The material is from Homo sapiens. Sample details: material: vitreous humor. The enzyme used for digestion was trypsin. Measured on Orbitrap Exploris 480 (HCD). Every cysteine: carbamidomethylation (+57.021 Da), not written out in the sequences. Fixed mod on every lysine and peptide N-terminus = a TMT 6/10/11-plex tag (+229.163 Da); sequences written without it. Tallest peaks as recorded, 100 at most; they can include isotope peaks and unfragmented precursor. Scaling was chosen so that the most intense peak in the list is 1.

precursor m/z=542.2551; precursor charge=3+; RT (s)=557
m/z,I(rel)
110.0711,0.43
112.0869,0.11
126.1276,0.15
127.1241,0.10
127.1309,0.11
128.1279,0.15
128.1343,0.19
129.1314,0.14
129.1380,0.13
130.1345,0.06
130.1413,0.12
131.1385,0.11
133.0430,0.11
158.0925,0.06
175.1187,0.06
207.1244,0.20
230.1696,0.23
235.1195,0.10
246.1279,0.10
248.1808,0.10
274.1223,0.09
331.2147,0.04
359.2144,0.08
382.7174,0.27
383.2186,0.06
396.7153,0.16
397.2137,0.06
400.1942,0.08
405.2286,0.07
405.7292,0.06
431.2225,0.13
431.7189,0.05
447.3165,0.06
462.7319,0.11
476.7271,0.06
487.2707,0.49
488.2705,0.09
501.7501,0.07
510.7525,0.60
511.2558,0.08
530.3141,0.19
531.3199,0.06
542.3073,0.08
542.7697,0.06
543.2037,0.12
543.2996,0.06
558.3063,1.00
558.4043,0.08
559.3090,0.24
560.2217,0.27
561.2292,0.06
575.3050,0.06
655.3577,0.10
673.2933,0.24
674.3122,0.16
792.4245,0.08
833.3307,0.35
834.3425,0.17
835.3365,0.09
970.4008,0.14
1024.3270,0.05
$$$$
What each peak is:
  175.12 y1 +R
  400.19 y4 +AN[-17.0265]G
  560.22 y5 +C
  833.33 y7 +CI
  970.40 y8 +H
  359.21 b1 +E
  487.27 b2 +Q
  558.31 b3 +A
  655.36 b4 +P
  792.42 b5 +H
  396.72 b5^2
  476.73 b6^2 +C
  158.09 y1-NH3
  331.21 a1
  530.31 a3
  207.12 int(PH-CO)
  235.12 int(PH)
  246.13 int(CI-CO)
  274.12 int(CI)
  110.07 immonium H
  112.09 immonium R-NH3
  133.04 immonium C(cam)
  230.17 whole tag
  126.13 tag reporter
  127.12 tag reporter
  127.13 tag reporter
  128.13 tag reporter
  128.13 tag reporter
  129.13 tag reporter
  129.14 tag reporter
  130.13 tag reporter
  130.14 tag reporter
  131.14 tag reporter
  397.21 b5^2 iso1
  488.27 b2 iso1
  531.32 a3 iso1
  559.31 b3 iso1
  561.23 y5 iso1
Proposed sequence: EQAPHCICAN[-17.0265]GR (0.70)
Precursor neutral mass: 1623.743 Da